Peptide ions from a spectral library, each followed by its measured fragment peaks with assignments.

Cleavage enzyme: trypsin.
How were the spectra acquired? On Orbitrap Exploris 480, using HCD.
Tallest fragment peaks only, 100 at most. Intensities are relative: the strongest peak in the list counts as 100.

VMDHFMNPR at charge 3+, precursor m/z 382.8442
110.071(64) <immonium H>
110.096(3)
112.087(4) <immonium R-17>
115.086(1)
120.081(17) <immonium F>
120.086(1)
129.102(7)
130.086(4)
133.043(2)
136.076(4)
136.086(1)
136.590(1) <y2^2>
138.066(3)
140.082(2)
143.118(1)
147.113(7)
155.118(22)
156.077(7)
157.108(1) <y1-18>
158.092(2) <y1-17>
166.061(2)
174.058(2)
175.119(13) <y1>
176.584(2)
180.077(1)
183.112(1)
195.076(2)
201.069(3)
203.121(12) <a2>
208.072(2)
212.139(2)
213.069(1)
219.080(3) <internal MD-28>
225.099(10) <internal DH-28>
235.083(6)
236.067(7)
247.075(2) <internal MD>
251.122(1)
253.093(31) <internal DH>
254.162(1) <y2-18>
255.146(18) <y2-17>
257.140(8) <internal HF-28>
260.198(1)
267.116(2)
272.172(22) <y2>
281.089(3)
285.135(8) <internal HF>
286.156(1)
303.175(2)
305.107(1)
314.150(4)
319.111(2)
322.134(2)
328.194(1)
336.708(6)
338.128(1)
348.112(1)
352.162(2)
355.281(1)
356.139(3)
359.264(1)
366.123(10)
369.188(7) <y3-17>
374.185(2)
386.215(14) <y3>
400.161(6) <internal DHF>
401.195(51) <y6^2>
406.186(2)
413.219(3)
419.196(1)
432.188(2)
437.250(2)
441.190(4)
449.703(8) <y7-18^2>
455.206(2) <a4>
458.708(17) <y7^2>
470.298(2)
483.202(2) <b4>
484.715(3)
485.199(2)
503.206(4)
506.216(1)
506.717(2)
508.287(4)
513.190(2)
515.223(8) <y8-18^2>
517.255(62) <y4>
524.228(14) <y8^2>
530.217(2) <internal HFMN>
531.201(6) <internal MDHF>
605.338(2)
630.271(2) <b5>
645.243(2)
647.294(2) <y5-17>
662.240(1)
664.323(100) <y5>
674.308(1)
776.284(2)
801.381(14) <y6>
916.409(9) <y7>
Confidence: 99%

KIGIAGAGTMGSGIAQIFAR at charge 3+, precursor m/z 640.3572
120.081(7) <immonium F>
129.066(2) <internal AG>
129.102(18)
131.081(2)
136.076(3)
143.118(11) <internal IG-28>
145.060(2) <internal GS>
157.097(2)
157.133(2) <internal IA-28>
158.092(3) <y1-17>
171.113(4) <internal IG>
173.128(2)
175.119(17) <y1>
183.076(2)
184.071(3) <internal GSG-18>
185.092(2)
185.128(3) <internal IA>
189.069(2) <internal MG>
197.128(2)
197.165(2)
199.181(3)
200.103(10) <internal AQ>
201.124(3)
202.082(1) <internal GSG>
229.129(3) <y2-17>
242.151(4) <internal QI>
245.129(2)
246.156(9) <y2>
258.145(2) <internal SGI>
269.161(2)
287.135(2) <internal GAGT>
287.172(3)
308.682(5)
313.187(5) <internal IAQ>
340.161(2)
342.213(2)
362.230(2)
370.209(3) <internal GIAQ>
376.198(3) <y3-17>
384.296(3) <a4>
393.224(26) <y3>
403.747(3)
412.291(4) <b4>
418.212(2)
431.160(8)
455.333(2) <a5>
470.258(2) <b11-18^2>
471.202(1)
483.329(3) <b5>
489.282(2) <y4-17>
506.308(31) <y4>
510.265(3)
528.283(2)
533.279(2)
540.351(3) <b6>
542.284(3) <b13-18^2>
551.291(1) <b13^2>
565.270(2)
583.392(1) <a7>
611.388(5) <b7>
616.355(3)
617.340(7) <y5-17>
617.833(2)
634.367(38) <y5>
652.304(6)
668.409(8) <b8>
676.391(2)
688.378(6) <y6-17>
705.403(100) <y6>
725.436(2)
739.336(23)
740.866(13)
741.461(3) <a9>
751.445(12) <b9-18>
769.456(19) <b9>
775.467(2)
797.407(2)
818.487(13) <y7>
852.419(13)
858.489(2) <y8-17>
875.509(24) <y8>
882.485(2) <b10-18>
900.497(6) <b10>
945.521(1) <y9-17>
957.519(4) <b11>
962.541(12) <y9>
965.505(4)
1001.549(4) <y10-18>
1019.562(27) <y10>
1026.533(2) <b12-18>
1032.564(2)
1044.550(3) <b12>
1050.571(3)
1065.551(1)
1073.584(2) <a13>
1083.560(7) <b13-18>
1101.571(22) <b13>
1150.599(4) <y11>
1214.666(2) <b14>
1285.691(2) <b15>
Confidence: 99%